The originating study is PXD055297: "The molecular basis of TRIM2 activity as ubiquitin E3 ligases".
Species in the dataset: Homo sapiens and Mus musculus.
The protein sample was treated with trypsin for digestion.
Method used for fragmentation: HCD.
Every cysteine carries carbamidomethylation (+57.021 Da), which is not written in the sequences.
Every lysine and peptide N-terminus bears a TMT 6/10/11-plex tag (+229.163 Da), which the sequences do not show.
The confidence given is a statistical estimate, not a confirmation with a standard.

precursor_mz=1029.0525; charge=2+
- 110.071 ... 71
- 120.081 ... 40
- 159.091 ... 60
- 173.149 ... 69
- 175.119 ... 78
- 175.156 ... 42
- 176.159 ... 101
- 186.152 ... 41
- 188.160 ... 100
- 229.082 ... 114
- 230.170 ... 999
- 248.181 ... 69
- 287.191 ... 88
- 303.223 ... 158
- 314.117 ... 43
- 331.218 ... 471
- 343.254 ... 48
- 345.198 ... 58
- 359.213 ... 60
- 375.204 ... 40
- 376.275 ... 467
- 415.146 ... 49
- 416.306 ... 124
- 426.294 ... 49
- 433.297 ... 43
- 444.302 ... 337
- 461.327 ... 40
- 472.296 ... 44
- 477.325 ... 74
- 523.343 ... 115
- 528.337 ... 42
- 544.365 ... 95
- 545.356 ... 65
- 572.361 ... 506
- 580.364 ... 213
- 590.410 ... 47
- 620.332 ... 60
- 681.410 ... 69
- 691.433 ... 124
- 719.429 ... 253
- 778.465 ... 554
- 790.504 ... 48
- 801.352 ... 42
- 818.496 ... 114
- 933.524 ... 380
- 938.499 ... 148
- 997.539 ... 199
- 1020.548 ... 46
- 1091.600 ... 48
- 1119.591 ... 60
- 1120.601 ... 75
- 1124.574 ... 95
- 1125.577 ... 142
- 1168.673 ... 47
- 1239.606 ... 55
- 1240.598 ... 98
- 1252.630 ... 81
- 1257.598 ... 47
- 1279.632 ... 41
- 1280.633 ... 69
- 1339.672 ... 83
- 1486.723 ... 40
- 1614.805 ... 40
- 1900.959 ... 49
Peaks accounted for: y1 376.275 | y2 523.343 | y3 580.364 | y4 681.410 | y5 778.465 | y6 938.499 | y7 1124.574 | y8 1239.606 | b1 331.218 | b2 444.302 | b3 572.361 | b4 719.429 | b5 818.496 | b6 933.524 | b8 1279.632 | b2-H2O 426.294 | a1 303.223 | a2 416.306 | a3 544.365 | a4 691.433 | a5 790.504 | internal-QFV 375.204 | immonium F 120.081 | immonium W 159.091 | cleaved tag 230.170
Sequences that fit:
1) TIQFVDWCPTGFK - 0.99
Elemental formula: C91[13C]8H147N19[15N]2O24S | Theoretical neutral mass: 2056.0858 Da | Explained intensity: 68% | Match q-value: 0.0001 | Observed mass: 2056.090 Da | Order not shown by the fragments: none